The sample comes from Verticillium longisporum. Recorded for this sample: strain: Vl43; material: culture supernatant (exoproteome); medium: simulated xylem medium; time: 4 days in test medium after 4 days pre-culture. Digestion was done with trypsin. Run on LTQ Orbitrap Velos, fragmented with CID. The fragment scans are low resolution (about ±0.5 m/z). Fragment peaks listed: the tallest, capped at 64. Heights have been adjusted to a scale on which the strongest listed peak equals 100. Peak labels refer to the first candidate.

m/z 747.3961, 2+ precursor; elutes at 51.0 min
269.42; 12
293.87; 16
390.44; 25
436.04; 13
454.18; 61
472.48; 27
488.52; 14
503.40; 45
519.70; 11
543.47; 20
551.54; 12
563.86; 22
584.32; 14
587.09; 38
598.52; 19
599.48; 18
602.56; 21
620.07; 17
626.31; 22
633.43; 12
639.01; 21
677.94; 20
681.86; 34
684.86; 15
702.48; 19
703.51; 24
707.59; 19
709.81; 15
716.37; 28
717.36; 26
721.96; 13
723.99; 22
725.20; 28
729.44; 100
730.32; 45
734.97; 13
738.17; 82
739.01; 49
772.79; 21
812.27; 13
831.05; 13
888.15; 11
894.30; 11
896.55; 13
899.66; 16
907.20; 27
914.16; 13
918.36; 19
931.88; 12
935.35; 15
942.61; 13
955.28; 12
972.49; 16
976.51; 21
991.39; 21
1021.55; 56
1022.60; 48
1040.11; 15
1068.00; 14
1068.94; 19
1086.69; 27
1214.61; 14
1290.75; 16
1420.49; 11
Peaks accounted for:
y4+ 390.44
y5+ +I 503.40
y6+ +V 602.56
y7+ +T 703.51
y10+ +DGF 1022.60
b5+ 472.48
b13+ 1290.75
b7-H2O+ 626.31
b11-H2O+ 1086.69
y9++ or b5-H2O+ 454.18
parent-H2O++ 738.17
Peptide: GTVTIDGFTVIN(+0.98)AGK
Match confidence: 90%
Modified residues: deamidation on N12; Chemical formula: C66H108N16O23; Calculated monoisotopic mass: 1492.7773 Da; Explained intensity: 27%; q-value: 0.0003; Residues whose order the peaks leave open: G1-I5, D6-F8, N12-A13, G14-K15